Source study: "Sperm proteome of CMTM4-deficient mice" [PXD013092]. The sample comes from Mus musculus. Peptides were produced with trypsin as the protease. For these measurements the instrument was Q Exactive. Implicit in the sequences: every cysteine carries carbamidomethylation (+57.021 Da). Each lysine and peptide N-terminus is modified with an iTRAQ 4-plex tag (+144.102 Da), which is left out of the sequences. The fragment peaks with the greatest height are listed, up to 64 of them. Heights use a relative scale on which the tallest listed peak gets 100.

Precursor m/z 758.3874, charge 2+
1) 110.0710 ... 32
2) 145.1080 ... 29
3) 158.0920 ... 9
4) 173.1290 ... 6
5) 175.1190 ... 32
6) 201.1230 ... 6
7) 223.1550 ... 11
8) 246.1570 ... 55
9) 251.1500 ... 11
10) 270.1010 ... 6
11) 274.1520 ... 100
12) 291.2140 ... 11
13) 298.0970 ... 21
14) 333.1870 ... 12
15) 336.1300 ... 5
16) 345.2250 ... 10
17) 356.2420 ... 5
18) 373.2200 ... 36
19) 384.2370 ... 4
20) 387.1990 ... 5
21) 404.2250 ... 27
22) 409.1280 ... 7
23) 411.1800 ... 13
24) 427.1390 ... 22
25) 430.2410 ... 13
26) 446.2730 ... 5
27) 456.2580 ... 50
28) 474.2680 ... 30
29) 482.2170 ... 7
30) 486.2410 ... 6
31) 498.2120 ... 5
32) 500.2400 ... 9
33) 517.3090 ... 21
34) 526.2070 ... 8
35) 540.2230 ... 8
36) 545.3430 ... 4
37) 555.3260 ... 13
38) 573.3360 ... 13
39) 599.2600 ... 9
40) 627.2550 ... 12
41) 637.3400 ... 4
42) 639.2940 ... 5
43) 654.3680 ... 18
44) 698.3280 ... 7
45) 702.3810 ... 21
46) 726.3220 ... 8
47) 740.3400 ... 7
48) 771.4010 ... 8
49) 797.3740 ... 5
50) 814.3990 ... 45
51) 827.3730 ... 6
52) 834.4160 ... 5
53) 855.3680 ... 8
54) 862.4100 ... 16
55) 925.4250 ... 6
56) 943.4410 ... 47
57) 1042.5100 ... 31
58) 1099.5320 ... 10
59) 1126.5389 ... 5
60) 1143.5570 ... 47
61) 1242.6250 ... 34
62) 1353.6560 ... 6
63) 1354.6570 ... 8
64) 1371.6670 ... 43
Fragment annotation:
175.1190,y_1
333.1870,y_3
404.2250,y_4
517.3090,y_5
654.3680,y_6
814.3990,y_7
943.4410,y_8
1042.5100,y_9
1143.5570,y_10
1242.6250,y_11
274.1520,b_1
373.2200,b_2
474.2680,b_3
573.3360,b_4
702.3810,b_5
862.4100,b_6
500.2400,b_7^2+
158.0920,y_1-17
387.1990,y_4-17
637.3400,y_6-17
797.3740,y_7-17
925.4250,y_8-18
1126.5389,y_10-17
456.2580,b_3-18
555.3260,b_4-18
246.1570,a_1
345.2250,a_2
446.2730,a_3
545.3430,a_4
834.4160,a_6
173.1290,internal VT-28
201.1230,internal VT
223.1550,internal HI-28
251.1500,internal HI
270.1010,internal CH-28
298.0970,internal CH
409.1280,internal ECH-18
411.1800,internal CHI
427.1390,internal ECH
482.2170,internal CHIA
526.2070,internal VECH
540.2230,internal ECHI
110.0710,immonium H
145.1080,tag ion
Sequence: EVTVECHIAGTR [99%]
Mods: only the fixed ones
Matched intensity: 83%
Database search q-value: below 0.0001
Protein: Sodium/potassium-transporting ATPase subunit beta-3 (Atp1b3, P97370)
Protein positions: 244-255
Measured neutral mass: 1514.760 Da
Residues the ladder does not order: G10-T11